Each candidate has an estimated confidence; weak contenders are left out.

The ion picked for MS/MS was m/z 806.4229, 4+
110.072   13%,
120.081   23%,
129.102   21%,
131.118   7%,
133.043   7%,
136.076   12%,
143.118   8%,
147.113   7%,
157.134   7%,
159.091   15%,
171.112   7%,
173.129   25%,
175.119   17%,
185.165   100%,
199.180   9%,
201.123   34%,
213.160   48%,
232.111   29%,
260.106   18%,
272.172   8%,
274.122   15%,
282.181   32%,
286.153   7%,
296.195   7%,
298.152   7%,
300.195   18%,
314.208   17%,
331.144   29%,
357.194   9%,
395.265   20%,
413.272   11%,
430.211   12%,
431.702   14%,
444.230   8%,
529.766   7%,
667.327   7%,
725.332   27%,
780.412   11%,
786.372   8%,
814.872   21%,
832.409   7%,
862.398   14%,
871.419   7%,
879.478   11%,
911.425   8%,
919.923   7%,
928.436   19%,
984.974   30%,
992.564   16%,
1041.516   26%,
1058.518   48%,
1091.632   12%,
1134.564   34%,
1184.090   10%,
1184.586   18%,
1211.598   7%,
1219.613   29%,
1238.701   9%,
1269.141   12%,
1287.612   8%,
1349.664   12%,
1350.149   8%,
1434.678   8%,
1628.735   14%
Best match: VISLIC(+57.02)VAVWLINIGHFNDPVHGGSW(+15.99)FR 70%
Observed mass: 3221.662 Da
Peak identities:
110.072   13% "imm(H)",
120.081   23% "imm(F)",
129.102   21% "unknown",
131.118   7% "unknown",
133.043   7% "imm(C(cam))",
136.076   12% "unknown",
143.118   8% "internal VA-CO",
147.113   7% "unknown",
157.134   7% "unknown",
159.091   15% "imm(W)",
171.112   7% "internal VA",
173.129   25% "internal IS-CO",
175.119   17% "y1",
185.165   100% "a2",
199.180   9% "unknown",
201.123   34% "internal IS",
213.160   48% "b2",
232.111   29% "internal C(+57.02)V-CO",
260.106   18% "internal C(+57.02)V",
272.172   8% "unknown",
274.122   15% "internal IC(+57.02)",
282.181   32% "b3-H2O",
286.153   7% "internal VW",
296.195   7% "internal ISL-H2O",
298.152   7% "unknown",
300.195   18% "b3",
314.208   17% "internal ISL",
331.144   29% "internal C(+57.02)VA",
357.194   9% "internal AVW",
395.265   20% "b4-H2O",
413.272   11% "b4",
430.211   12% "internal C(+57.02)VAV",
431.702   14% "y7^2",
444.230   8% "internal IC(+57.02)VA",
529.766   7% "y9^2",
667.327   7% "unknown",
725.332   27% "y6",
780.412   11% "unknown",
786.372   8% "y13^2",
814.872   21% "y14^2",
832.409   7% "unknown",
862.398   14% "y7",
871.419   7% "y15^2",
879.478   11% "unknown",
911.425   8% "unknown",
919.923   7% "y16-NH3^2",
928.436   19% "y16^2",
984.974   30% "y17^2",
992.564   16% "unknown",
1041.516   26% "y18^2",
1058.518   48% "y9",
1091.632   12% "unknown",
1134.564   34% "y19^2",
1184.090   10% "y20^2",
1184.586   18% "y20^2+i",
1211.598   7% "unknown",
1219.613   29% "y21^2",
1238.701   9% "unknown",
1269.141   12% "y22^2",
1287.612   8% "y11",
1349.664   12% "unknown",
1350.149   8% "unknown",
1434.678   8% "y12",
1628.735   14% "y14"

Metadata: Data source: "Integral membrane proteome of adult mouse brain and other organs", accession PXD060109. Organism: Mus musculus. Sample details: genotype: wild type; material: skeletal muscle; extract: integral membrane fraction (carbonate-extracted); time: adult. Peptides were generated by digestion with trypsin.